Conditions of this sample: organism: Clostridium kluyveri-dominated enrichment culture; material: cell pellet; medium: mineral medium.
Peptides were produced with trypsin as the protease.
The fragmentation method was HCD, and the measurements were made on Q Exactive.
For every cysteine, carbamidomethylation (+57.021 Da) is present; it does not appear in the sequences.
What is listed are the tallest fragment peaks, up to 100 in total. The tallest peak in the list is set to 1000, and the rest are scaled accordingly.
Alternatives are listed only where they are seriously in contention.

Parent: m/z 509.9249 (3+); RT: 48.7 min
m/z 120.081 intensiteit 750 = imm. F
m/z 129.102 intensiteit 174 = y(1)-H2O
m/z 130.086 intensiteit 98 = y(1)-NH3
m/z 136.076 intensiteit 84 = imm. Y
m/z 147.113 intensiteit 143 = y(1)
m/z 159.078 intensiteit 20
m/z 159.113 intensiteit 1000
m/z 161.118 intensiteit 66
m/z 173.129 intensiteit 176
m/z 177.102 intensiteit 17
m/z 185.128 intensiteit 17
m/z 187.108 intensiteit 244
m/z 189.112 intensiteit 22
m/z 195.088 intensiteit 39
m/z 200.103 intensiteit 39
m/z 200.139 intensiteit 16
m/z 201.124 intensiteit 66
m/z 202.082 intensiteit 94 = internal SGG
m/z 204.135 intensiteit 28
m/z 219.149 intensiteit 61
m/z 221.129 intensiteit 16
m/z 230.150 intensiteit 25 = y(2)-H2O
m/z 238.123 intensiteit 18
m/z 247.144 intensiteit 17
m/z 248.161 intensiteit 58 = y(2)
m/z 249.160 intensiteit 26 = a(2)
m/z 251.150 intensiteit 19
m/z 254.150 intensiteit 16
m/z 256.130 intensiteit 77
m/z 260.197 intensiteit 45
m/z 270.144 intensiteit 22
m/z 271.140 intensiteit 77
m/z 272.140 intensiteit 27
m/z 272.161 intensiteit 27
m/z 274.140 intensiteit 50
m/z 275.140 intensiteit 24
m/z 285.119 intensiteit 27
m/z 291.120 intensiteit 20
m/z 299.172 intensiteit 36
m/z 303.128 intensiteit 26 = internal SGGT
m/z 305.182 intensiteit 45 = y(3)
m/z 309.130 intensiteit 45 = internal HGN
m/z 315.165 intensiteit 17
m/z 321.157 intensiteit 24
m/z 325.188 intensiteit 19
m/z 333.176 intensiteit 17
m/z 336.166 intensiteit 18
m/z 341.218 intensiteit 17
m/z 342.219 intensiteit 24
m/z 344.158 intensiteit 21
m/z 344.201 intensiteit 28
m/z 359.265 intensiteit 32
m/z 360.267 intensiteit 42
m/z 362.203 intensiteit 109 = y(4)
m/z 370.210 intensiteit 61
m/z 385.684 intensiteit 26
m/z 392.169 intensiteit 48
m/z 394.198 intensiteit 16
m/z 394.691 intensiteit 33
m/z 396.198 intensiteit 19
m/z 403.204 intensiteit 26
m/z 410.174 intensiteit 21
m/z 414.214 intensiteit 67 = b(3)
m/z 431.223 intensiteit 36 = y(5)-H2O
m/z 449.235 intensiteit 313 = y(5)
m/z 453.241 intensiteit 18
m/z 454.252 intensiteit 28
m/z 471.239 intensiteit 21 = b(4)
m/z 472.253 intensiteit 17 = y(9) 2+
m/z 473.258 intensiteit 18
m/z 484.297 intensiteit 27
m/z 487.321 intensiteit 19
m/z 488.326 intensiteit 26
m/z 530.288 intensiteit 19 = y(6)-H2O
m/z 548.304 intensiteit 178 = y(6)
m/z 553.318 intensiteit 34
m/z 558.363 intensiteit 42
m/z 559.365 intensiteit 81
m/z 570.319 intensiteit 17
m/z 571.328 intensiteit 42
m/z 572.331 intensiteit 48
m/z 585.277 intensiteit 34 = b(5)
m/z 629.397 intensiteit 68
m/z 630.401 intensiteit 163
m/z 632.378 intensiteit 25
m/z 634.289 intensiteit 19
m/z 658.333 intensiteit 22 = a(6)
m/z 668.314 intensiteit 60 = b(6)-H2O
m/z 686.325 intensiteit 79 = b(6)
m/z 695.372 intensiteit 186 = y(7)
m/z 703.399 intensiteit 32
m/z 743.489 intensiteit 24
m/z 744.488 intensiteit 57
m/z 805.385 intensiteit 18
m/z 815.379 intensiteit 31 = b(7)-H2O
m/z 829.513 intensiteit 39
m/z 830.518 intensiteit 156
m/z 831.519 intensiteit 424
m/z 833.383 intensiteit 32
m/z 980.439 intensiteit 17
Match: YIHGNTFFVSGGTK
Assignment confidence: high, 99%
Modifications: none; Chemical formula: C71H102N18O20; Calculated monoisotopic mass: 1526.7518 Da; Intensity explained: 39%